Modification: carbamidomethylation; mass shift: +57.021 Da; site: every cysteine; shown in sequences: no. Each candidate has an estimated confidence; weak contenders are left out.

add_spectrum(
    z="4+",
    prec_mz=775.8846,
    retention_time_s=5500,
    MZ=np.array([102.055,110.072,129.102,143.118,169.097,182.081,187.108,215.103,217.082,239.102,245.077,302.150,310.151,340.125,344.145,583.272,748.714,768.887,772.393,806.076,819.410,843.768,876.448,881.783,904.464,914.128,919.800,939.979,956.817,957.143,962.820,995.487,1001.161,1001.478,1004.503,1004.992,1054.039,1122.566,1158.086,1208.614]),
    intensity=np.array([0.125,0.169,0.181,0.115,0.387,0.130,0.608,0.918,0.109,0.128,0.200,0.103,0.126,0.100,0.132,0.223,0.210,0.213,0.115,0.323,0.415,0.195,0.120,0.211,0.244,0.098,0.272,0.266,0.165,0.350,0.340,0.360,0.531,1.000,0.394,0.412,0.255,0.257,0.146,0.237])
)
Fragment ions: 215.103 b2, 187.108 a2, 1001.161 y27^3+, 819.410 y14^2+, 1004.503 y18^2+, 962.820 y26^3+, 806.076 y22^3+, 919.800 y25^3+, 939.979 y17^2+, 1122.566 y20^2+, 1054.039 y19^2+, 904.464 y16^2+, 1208.614 y22^2+, 583.272 y5, 768.887 y13^2+, 881.783 y24^3+, 748.714 y20^3+, 245.077 internal DE, 843.768 y23^3+, 110.072 imm(H), 1158.086 y21^2+, 344.145 b3, 182.081 y1, 239.102 y2, 310.151 internal TAH, 102.055 imm(E), 772.393 y21^3+, 217.082 internal ES
Candidates, best first:
1. VDENNLTAHVEAGITGQELERQLKESGY - firm
Modifications: none | Elemental formula: C131H210N38O49 | Theoretical neutral mass: 3099.5109 Da | Mass error: -0.5 ppm | Cleavages seen: 17 of 27 | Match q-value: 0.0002 | From protein: Alkyldihydroxyacetonephosphate synthase, peroxisomal (AGPS, O00116) | Location: 269-296 | Observed mass: 3099.509 Da

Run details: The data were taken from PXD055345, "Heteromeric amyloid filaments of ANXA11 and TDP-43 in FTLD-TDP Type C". This sample is of Homo sapiens origin. Protease used: chymotrypsin. Instrument used: Q Exactive Plus. Fragmentation used: HCD.